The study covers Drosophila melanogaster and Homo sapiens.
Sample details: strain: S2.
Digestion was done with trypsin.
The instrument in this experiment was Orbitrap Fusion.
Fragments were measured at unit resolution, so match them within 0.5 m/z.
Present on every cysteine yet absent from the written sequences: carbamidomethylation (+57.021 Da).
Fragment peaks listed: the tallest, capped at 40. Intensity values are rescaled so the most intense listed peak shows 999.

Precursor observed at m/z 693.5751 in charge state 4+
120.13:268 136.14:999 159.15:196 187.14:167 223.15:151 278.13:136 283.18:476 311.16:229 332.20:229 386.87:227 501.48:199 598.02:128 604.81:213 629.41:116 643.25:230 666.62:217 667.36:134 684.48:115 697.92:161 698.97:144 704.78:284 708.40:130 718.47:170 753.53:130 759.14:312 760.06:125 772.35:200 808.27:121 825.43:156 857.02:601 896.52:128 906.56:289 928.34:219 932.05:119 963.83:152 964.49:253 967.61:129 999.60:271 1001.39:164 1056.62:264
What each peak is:
120.13 → immonium F
136.14 → immonium Y
159.15 → a2
187.14 → b2
332.20 → b3-H2O
386.87 → y6 2+
604.81 → y16 3+
629.41 → y11 2+
643.25 → y17 3+ or b5-NH3
697.92 → y12 2+
704.78 → y19 3+
759.14 → y20 3+
772.35 → y6
808.27 → y21 3+
857.02 → y15 2+
906.56 → y16 2+
932.05 → b17 2+
963.83 → y17 2+
999.60 → y18 2+
1056.62 → y19 2+
Peptide call: VSYFYNADVGNFHYGAGHPM[Oxidation]KPQR
Reliability: 99%
Modifications: oxidation on M20; Elemental formula: C126H175N35O35S; Protein match: Histone deacetylase (HDAC3, Q9VNC2); Location: 6-29; Taxon: Drosophila melanogaster; Observed mass: 2770.271 Da; Residues whose order the peaks leave open: V1-S2, G10-F12, Y14-G17, P19-R24